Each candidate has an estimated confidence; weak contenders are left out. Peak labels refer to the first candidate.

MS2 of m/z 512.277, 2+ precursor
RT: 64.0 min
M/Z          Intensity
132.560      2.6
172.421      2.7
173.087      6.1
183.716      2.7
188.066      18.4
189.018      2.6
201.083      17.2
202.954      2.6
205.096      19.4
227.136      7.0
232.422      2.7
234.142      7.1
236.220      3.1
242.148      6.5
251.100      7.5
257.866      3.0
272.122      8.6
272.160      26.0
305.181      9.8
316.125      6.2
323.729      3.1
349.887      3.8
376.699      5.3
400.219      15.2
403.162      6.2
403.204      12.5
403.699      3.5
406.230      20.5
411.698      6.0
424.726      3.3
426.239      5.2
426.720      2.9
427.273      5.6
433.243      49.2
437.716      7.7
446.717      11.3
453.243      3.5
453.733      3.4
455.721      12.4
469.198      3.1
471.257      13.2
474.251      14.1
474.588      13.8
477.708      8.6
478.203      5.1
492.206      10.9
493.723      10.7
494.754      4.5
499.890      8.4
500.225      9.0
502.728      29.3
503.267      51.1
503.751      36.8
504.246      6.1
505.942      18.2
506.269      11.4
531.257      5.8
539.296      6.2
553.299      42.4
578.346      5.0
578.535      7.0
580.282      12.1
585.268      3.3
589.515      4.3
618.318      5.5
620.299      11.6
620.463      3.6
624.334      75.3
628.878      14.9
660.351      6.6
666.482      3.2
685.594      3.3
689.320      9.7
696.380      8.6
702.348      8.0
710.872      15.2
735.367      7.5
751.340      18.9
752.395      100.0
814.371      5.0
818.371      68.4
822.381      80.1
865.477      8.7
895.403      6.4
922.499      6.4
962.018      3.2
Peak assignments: y2 +SK = 234.142, y3 +A = 305.181, y4 +T = 406.230, y5 +F = 553.299, y6 +A = 624.334, y7 +Q = 752.395, y7²⁺ = 376.699, y8 +I = 865.477, y8²⁺ = 433.243, y9 +G = 922.499, b3 +TGI = 272.160, b4 +Q = 400.219, b5 +A = 471.257, b6 +F = 618.318, y7-NH3 = 735.367, y8-NH3²⁺ = 424.726, b5-H2O = 453.243, b7-NH3 = 702.348, precursor-H2O²⁺ = 503.267
Rank 1: TGIQAFTASK - very high
Chemical formula: C45H74N12O15; Bond coverage: 8 of 9; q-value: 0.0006; Organism: Homo sapiens; Observed mass: 1022.539 Da; Order taken from the database: S9-K10
Likely interfering peptide: AEAMKGTEW (2+), giving y1 = 205.096, b3 = 272.122, b4 = 403.162, y4 = 492.206, b5 = 531.257, y5 = 620.299, y6 = 751.340, b8 = 818.371, y7 = 822.381

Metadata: Species: Homo sapiens. The sample: material: peripheral blood mononuclear cells; clinical group: acute myeloid leukemia; extract: HLA-bound peptides (immunoprecipitation). Digestion: none; peptides measured without protease treatment. The data were collected using CID fragmentation.